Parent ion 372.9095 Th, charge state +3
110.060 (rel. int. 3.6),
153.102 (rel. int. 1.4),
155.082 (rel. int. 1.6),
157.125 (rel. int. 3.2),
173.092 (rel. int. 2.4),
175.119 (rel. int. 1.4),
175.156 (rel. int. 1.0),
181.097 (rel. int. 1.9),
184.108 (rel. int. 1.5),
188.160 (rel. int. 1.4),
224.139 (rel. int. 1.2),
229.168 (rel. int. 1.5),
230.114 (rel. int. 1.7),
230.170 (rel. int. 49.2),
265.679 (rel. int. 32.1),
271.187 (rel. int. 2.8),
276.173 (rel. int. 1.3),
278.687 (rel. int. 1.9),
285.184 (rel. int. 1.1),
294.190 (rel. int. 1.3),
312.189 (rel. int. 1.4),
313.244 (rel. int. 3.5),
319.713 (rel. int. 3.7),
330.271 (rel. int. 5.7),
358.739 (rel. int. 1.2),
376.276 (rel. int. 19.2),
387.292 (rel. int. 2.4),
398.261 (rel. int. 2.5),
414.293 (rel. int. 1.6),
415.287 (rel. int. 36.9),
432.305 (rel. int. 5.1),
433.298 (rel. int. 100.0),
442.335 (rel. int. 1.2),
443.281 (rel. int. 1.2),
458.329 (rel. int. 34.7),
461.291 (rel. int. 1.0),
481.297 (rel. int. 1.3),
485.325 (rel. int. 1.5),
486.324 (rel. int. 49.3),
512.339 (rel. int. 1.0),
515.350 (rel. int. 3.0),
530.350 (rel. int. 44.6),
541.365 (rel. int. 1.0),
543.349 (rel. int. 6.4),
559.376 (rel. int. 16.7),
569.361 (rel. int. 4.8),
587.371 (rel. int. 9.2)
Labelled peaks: 376.28 is y1, 433.30 is y2, 530.35 is y3, 265.68 is y3(2+), 415.29 is b2, 486.32 is b3, 587.37 is b4, 294.19 is b4(2+), 512.34 is y3-18, 398.26 is b2-17, 569.36 is b4-18, 285.18 is b4-18(2+), 330.27 is a1, 387.29 is a2, 458.33 is a3, 559.38 is a4, 155.08 is internal PG, 173.09 is internal AT, 230.11 is internal GAT, 230.17 is tag ion
Matches:
1. K(tmt)GATPGK(tmt) - 75%

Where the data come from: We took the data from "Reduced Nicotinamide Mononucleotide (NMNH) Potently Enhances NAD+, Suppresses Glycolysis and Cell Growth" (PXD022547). Sampled organism(s): Homo sapiens. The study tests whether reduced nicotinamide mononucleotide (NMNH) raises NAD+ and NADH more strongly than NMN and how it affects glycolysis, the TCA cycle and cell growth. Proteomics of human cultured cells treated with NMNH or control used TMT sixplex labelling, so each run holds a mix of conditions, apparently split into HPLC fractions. Experimental condition: material: cultured cells. Digestion enzyme: trypsin. Instrument: Orbitrap Fusion Lumos, HCD.